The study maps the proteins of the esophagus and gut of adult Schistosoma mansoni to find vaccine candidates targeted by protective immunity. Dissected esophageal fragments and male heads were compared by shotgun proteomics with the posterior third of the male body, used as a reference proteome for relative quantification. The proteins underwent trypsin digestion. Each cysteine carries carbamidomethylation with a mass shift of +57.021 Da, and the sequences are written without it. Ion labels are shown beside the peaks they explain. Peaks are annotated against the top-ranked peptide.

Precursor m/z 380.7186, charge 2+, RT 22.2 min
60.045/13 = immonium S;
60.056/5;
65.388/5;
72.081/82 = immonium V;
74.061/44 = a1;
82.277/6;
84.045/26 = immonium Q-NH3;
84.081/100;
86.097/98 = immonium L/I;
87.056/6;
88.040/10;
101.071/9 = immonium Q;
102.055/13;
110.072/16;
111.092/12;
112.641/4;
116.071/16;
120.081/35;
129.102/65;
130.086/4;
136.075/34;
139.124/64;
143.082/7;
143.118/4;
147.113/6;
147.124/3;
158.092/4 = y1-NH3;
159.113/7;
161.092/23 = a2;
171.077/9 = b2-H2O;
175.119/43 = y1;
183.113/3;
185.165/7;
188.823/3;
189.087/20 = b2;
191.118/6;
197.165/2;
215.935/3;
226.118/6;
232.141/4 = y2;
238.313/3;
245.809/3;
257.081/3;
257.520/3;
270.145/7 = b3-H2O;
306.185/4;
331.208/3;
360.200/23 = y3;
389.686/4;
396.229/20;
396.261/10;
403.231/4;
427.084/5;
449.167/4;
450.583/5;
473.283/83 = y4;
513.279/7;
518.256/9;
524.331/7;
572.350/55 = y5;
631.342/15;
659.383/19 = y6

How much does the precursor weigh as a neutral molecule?
Taking the proton mass 1.00728 off the m/z and then multiplying by 2 gives 759.423 Da.

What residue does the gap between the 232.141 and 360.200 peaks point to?
Between the peaks lies a gap of 128.059, matching glutamine (Q), for which the residue mass is 128.059.

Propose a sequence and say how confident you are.
TSVLQGR
Confidence: 0.99
Other candidates: none

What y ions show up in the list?
y1, y2, y3, y4, y5 and y6.